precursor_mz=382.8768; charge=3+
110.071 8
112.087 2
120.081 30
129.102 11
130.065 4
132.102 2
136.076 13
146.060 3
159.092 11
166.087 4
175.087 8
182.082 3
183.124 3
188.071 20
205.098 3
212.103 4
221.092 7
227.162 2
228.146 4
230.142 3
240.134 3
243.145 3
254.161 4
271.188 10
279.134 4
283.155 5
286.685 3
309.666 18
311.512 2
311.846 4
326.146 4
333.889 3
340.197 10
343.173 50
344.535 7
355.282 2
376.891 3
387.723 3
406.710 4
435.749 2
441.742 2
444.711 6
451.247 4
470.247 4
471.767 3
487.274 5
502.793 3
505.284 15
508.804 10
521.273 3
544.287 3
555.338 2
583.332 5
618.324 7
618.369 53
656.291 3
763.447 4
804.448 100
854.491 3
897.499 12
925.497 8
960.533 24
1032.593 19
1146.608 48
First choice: RADSRRSLW (probable)
PTMs: none
Molecular formula: C48H79N19O14
Monoisotopic mass: 1145.6054 Da
Precursor mass error: +2.8 ppm
From protein: T-cell surface glycoprotein CD4 (CD4, P01730)
Position in protein: 79-87
Organism: Homo sapiens
Precursor neutral mass: 1145.609 Da
Stretches of unproven order: R1-A2, S4-L8
Labelled peaks:
m/z 112.087: imm(R-17)
m/z 159.092: imm(W)
m/z 205.098: y1
m/z 228.146: b2
m/z 326.146: b3-17
m/z 343.173: b3
m/z 406.710: b7-17(2+)
m/z 471.767: b8(2+)
m/z 487.274: int(SRRS)
m/z 544.287: y4-17
m/z 804.448: y6
m/z 925.497: b8-17
m/z 1146.608: precursor

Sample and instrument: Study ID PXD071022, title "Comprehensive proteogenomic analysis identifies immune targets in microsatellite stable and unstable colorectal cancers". This one is from Homo sapiens. Conditions of this sample: material: primary tumor tissue (colon); clinical group: colorectal adenocarcinoma; extract: HLA class I peptides (W6/32 immunoprecipitation). Note that the peptides were measured with no protease digestion. Instrument = Orbitrap Ascend.